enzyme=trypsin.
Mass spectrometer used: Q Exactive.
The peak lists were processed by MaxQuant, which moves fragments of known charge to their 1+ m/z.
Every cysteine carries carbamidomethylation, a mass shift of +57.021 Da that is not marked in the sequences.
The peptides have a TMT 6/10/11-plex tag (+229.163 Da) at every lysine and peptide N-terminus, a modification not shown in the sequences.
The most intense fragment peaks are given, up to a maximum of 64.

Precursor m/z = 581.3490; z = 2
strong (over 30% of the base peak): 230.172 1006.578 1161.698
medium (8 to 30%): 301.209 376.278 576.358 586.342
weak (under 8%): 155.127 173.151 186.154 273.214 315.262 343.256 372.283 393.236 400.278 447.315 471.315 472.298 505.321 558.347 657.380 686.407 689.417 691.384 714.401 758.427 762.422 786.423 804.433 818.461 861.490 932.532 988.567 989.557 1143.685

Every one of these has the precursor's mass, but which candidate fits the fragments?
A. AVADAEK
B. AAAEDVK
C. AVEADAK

Option A, AVADAEK.

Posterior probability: 99%
Annotation:
376.278	y1
505.321	y2
576.358	y3
691.384	y4
762.422	y5
861.490	y6
301.209	b1
400.278	b2
471.315	b3
586.342	b4
657.380	b5
786.423	b6
558.347	y3-18
273.214	a1
372.283	a2
758.427	a6
1161.698	prec
230.172	whole tag